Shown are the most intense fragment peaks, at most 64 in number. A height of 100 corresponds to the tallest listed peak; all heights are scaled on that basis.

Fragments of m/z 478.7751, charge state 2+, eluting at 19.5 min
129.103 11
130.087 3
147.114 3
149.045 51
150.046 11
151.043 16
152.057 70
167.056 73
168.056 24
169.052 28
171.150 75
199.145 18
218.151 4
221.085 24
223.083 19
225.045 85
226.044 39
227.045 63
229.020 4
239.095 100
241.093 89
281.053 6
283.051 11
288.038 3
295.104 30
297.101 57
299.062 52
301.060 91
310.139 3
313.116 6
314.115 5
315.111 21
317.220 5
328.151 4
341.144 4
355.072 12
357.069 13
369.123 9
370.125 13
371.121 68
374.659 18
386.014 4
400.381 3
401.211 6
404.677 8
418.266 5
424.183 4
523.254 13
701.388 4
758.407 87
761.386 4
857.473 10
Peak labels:
- 147.11: y(1)+ +K
- 218.15: y(2)+ +A
- 317.22: y(3)+ +V
- 418.27: y(4)+ +T
- 701.39: y(7)+ +GPE
- 758.41: y(8)+ +G
- 857.47: y(9)+ +V
- 199.15: b(2)+ +VV
- 129.10: y(1)-H2O+
- 130.09: y(1)-NH3+
- 171.15: a(2)+
Plausible peptides:
#1 VVGGPETVAK (near certain, 99%)
Elemental formula: C42H73N11O14; Calculated mass: 955.5338 Da; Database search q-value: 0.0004; Protein: Luciferase-like monooxygenase (BruAb1_1093, Q57D50); Observed mass: 955.536 Da; Residues whose order the peaks leave open: G4-E6

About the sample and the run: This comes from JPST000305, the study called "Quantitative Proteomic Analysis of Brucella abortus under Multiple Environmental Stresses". The sample derives from Brucella abortus. Experimental condition: strain: 104-M; material: cells. Enzyme: trypsin. What were the spectra measured on? Q Exactive.